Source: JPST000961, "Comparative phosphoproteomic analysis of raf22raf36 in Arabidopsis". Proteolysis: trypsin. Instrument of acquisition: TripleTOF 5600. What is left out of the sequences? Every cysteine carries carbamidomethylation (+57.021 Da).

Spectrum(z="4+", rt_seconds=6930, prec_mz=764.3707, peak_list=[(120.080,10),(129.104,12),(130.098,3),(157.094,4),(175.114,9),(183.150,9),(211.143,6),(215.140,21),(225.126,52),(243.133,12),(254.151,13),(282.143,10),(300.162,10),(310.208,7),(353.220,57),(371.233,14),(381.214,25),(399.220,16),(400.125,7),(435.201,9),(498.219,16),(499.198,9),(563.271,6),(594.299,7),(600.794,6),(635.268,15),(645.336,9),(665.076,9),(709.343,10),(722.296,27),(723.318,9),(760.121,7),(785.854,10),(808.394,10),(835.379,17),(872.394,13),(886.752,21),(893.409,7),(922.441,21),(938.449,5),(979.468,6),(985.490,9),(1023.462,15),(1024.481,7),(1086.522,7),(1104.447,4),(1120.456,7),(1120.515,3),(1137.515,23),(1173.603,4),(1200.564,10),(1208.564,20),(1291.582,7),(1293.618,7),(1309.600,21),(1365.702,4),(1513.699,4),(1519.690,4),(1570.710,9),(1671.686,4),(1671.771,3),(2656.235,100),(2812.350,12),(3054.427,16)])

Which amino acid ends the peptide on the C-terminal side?
Residue: arginine (R).

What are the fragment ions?
120.080 = imm F | 183.150 = int. PI-CO | 211.143 = int. PI | 215.140 = a2 | 225.126 = b2-H2O | 243.133 = b2 | 254.151 = int. GVP | 282.143 = b3-H2O | 381.214 = b4-H2O | 399.220 = b4 | 498.219 = y3 | 499.198 = int. VM[Oxidation]HD | 635.268 = y4 | 722.296 = y5 | 760.121 = parent-NH3++++ | 785.854 = y14++ | 835.379 = y6 | 1023.462 = y8 | 1137.515 = y9 | 1208.564 = y10 | 1291.582 = y11-H2O | 1309.600 = y11 | 1365.702 = b12-H2O | 1513.699 = y13 | 1570.710 = y14 | 1671.771 = y15 | 2656.235 = y23 | 2812.350 = y25

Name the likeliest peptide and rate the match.
ELGVPIVM[Oxidation]HDYLTGGFTANTSLSHYCR
Confidence: 99%

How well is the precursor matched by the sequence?
Theoretical m/z = 764.3667, thus error = +5.3 ppm.